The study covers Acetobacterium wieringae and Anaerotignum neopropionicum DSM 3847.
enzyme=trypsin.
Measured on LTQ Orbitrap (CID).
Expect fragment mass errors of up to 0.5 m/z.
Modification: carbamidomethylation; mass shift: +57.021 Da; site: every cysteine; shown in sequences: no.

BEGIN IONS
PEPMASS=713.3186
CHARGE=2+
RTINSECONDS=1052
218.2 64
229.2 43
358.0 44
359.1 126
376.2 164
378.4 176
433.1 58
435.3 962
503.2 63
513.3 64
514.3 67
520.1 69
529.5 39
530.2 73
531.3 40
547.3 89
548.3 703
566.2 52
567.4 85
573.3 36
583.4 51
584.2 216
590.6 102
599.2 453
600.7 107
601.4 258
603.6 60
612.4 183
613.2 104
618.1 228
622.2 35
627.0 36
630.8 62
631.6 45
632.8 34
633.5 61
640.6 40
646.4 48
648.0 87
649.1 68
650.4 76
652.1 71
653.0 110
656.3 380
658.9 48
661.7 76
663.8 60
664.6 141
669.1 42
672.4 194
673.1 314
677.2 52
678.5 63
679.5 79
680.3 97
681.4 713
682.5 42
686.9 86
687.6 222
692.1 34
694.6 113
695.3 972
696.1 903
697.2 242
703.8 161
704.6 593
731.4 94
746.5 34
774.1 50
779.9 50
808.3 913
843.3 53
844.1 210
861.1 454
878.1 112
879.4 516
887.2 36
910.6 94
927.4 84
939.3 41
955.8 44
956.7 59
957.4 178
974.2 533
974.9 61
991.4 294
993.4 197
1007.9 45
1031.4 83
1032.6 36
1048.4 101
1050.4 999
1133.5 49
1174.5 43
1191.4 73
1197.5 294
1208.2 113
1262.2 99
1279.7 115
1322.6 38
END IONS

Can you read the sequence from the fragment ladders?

In neutral form, the 2+ precursor at m/z 713.3186 has a mass of 1424.623 Da.

y ions in order from the C-terminus, measured from water plus a proton (19.018):
y2 218.2: +199.2 = a gap, perhaps A + K/Q
y4 435.3: +217.1 = a gap, perhaps C(+57.02) + G
y5 548.3: +113.0 = L/I
y6 695.3: +147.0 = tentatively F, or M(+15.99)
y7 808.3: +113.0 = L/I
y8 879.4: +71.1 = A
y9 993.4: +114.0 = N
y10 1050.4: +57.0 = G
y11 1197.5: +147.1 = tentatively F, or M(+15.99)
Step from the last y ion to MH+: 228.1 = a gap, perhaps D + L/I, or E + V, or M + P, or N + N

b ladder, starting at 1.007 for a proton, read from the N-terminus:
b 376.2: +375.2 = unidentified residues
b 433.1: +56.9 = G
b 618.1: +185.0 = a gap, perhaps A + N, or G + K/Q
b 731.4: +113.3 = L/I
b 991.4: +260.0 = a gap, perhaps E + M, or F + L/I, or L/I + M(+15.99), or P + Y
b 1048.4: +57.0 = G
The gap from the last b ion to the whole peptide (MH+, less water) is 359.2, which corresponds to unidentified residues

Across the two ladders, b 1048.4 to the complement of y 218.2: 160.0 = C(+57.02)

Putting the steps together: [228.1 Da][147.1 Da]GNAL[147.0 Da]LGC[199.2 Da]. This is not a full sequence. Read L as L or I.

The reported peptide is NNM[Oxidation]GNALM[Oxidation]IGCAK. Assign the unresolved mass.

228.1 Da is NN, whose residues add up to 228.086.
147.1 Da is M[Oxidation], whose residues add up to 147.035.
147.0 Da is M[Oxidation], whose residues add up to 147.035.
199.2 Da is AK, whose residues add up to 199.132.
Peptide mass: 1424.621 Da (calculated).

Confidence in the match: 99%
Matched peaks: 218.2 [y2], 358.0 [b3-H2O], 359.1 [b3-NH3], 376.2 [b3], 433.1 [b4], 435.3 [y4], 530.2 [b5-NH3], 548.3 [y5], 599.2 [y11^2+], 618.1 [b6], 656.3 [y12^2+], 695.3 [y6], 704.6 [parent-H2O^2+], 731.4 [b7], 808.3 [y7], 879.4 [y8], 991.4 [b9], 993.4 [y9], 1031.4 [b10-NH3], 1048.4 [b10], 1050.4 [y10], 1191.4 [b11-NH3], 1197.5 [y11]